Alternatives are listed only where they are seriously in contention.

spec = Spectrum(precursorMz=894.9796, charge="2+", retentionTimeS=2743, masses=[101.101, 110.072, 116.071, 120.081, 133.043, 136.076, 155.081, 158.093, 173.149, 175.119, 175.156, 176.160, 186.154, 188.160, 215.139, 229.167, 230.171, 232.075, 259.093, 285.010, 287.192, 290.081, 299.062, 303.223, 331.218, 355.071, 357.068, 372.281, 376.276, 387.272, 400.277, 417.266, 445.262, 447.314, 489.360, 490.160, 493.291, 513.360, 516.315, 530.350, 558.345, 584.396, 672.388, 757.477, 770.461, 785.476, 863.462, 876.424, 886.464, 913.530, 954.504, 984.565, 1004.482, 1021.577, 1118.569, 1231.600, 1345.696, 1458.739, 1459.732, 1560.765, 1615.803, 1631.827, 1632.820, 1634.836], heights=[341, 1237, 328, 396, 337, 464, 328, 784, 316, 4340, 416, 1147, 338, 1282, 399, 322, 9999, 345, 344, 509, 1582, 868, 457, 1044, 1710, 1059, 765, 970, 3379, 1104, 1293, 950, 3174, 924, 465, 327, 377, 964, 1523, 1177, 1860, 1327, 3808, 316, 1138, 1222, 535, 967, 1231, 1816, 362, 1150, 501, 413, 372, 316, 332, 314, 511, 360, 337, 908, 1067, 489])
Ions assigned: 175.119 = y1, 387.272 = y3, 516.315 = y4, 876.424 = y7, 1004.482 = y8, 1231.600 = y10, 1458.739 = y12, 331.218 = b1, 445.262 = b2, 558.345 = b3, 672.388 = b4, 785.476 = b5, 913.530 = b6, 984.565 = b7, 158.093 = y1-NH3, 303.223 = a1, 417.266 = a2, 530.350 = a3, 757.477 = a5, 886.464 = prec-NH3²⁺, 232.075 = AC(cam) internal, 259.093 = EE internal, 290.081 = C(cam)E internal, 490.160 = AC(cam)EE internal, 133.043 = immonium C(cam), 230.171 = tag ion, 1459.732 = y12 M+1
Best hit: (tmt)-TNINLQAC(cam)EELVR - 0.99
Calculated monoisotopic mass: 1787.9403 Da; Precursor error: +2.4 ppm; Matched intensity: 60%; Order taken from the database: C8-E9, L11-V12

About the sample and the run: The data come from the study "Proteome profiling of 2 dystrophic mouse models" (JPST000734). The sample was taken from Mus musculus. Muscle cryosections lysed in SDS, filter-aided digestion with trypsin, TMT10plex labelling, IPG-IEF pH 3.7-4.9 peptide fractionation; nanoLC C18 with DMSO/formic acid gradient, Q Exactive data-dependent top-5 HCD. Experimental condition: strain: C57BL/6 background; material: tibialis anterior muscle; health: mixed: healthy and Duchenne muscular dystrophy models; time: 16 weeks of age; multiplexed genotypes: wild type, mdx, mdx52 (3 mice each); fraction: IEF fraction 55. Proteins were digested with trypsin. Instrument: Q Exactive, HCD.